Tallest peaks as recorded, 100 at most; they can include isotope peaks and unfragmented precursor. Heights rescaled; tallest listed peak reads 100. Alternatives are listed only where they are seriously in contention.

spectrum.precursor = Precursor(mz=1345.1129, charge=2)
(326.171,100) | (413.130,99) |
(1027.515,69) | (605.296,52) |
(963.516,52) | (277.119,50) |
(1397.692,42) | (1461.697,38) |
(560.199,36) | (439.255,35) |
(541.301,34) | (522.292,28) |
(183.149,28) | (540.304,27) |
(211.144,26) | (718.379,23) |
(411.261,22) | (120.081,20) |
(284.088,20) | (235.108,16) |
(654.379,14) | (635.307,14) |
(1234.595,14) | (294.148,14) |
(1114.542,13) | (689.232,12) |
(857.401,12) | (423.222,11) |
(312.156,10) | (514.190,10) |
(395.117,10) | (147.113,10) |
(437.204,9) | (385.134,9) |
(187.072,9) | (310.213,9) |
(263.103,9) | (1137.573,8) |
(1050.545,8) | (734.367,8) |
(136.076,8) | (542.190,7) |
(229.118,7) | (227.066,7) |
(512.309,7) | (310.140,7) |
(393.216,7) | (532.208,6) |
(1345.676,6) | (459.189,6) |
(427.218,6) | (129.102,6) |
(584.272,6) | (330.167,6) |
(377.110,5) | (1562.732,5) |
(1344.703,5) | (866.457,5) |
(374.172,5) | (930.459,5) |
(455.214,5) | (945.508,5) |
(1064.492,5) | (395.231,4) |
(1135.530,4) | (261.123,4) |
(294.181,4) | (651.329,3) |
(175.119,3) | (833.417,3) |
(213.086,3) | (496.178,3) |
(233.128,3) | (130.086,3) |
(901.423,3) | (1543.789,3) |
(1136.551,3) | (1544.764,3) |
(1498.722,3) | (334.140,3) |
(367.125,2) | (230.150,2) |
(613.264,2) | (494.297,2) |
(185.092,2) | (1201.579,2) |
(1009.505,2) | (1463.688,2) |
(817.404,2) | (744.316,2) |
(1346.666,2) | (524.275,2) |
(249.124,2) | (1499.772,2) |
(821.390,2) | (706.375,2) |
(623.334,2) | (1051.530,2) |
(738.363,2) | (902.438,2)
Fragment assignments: y1 (147.113), y2 (294.148), y3 (393.216), y5 (605.296), y6 (718.379), y8 (930.459), y9 (1027.515), y10 (1114.542), y11 (1201.579), y13 (1461.697), y14 (1562.732), b2 (227.066), b3 (284.088), b4 (413.130), b5 (560.199), y1-H2O (129.102), y1-NH3 (130.086), y2-CH4SO (230.150), y2-NH3 (277.119), y5-CH4SO (541.301), y6-CH4SO (654.379), y8-CH4SO (866.457), y9-CH4SO (963.516), y9-H2O (1009.505), y10-CH4SO (1050.545), y11-CH4SO (1137.573), y13-CH4SO (1397.692), b4-H2O (395.117), b5-H2O (542.190), a4 (385.134), internal PL-CO (183.149), internal SP (185.092), internal GE (187.072), internal PL (211.144), internal PD (213.086), internal LD (229.118), internal PY-CO (233.128), internal PY (261.123), internal PPD (310.140), internal PDV (312.156), internal PLD (326.171), internal DLT (330.167), internal GEF (334.140), internal FEP (374.172), internal PPDL (423.222), internal DLTP (427.218), internal PLDL (439.255), internal EPLD (455.214), internal PDVM[+15.9949] (459.189), internal PLDLT (540.304), internal PPDLPD (635.307), Imm-F (120.081), Imm-Y (136.076)
Leading candidate: EN[-17.0265]GEFEPLDLTPYSSPPDLPDVM[+15.9949]K
Confidence: 0.70
Could also be: something else, probability 0.30

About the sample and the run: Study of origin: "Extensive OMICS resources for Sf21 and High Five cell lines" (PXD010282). Organisms in this study: Spodoptera frugiperda and Trichoplusia ni. Sample conditions: strain: Sf21; material: cells; extract: tryptic peptides, high pH reversed-phase prefractionated; method: MaxQuant Andromeda peak list, HCD FTMS. Proteins were proteolysed with trypsin. Processing: isotope clusters collapsed and converted to charge 1; other peaks left as measured.